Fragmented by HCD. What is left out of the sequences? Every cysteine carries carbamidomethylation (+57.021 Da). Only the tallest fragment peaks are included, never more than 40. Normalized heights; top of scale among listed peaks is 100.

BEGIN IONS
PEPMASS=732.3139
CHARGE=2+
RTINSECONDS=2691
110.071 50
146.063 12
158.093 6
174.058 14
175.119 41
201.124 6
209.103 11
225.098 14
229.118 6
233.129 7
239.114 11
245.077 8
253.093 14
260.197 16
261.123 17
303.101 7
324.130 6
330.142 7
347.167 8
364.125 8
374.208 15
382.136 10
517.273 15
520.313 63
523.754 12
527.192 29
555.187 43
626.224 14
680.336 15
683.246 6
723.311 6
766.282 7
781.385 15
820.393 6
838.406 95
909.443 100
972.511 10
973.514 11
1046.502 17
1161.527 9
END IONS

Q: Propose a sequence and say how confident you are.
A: [Acetyl]-MEDHAGTYGLGDR (99%)

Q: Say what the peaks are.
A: 110.071: imm. H, 146.063: a1, 158.093: y1-NH3, 174.058: b1, 175.119: y1, 209.103: HA internal, 225.098: DH-CO internal, 245.077: ED internal, 253.093: DH internal, 303.101: b2, 324.130: DHA internal, 330.142: y3-NH3, 347.167: y3, 364.125: EDH-H2O internal, 382.136: EDH internal, 517.273: y5, 523.754: y10 2+, 527.192: a4, 555.187: b4, 626.224: b5, 680.336: y6, 683.246: b6, 723.311: p-H2O 2+, 766.282: b7-H2O, 781.385: y7, 820.393: y8-H2O, 838.406: y8, 909.443: y9, 1046.502: y10, 1161.527: y11

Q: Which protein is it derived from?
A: Microtubule-associated protein tau (MAPT, P10636), residues 11 to 23.

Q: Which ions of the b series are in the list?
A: b1, b2, b4, b5 and b6.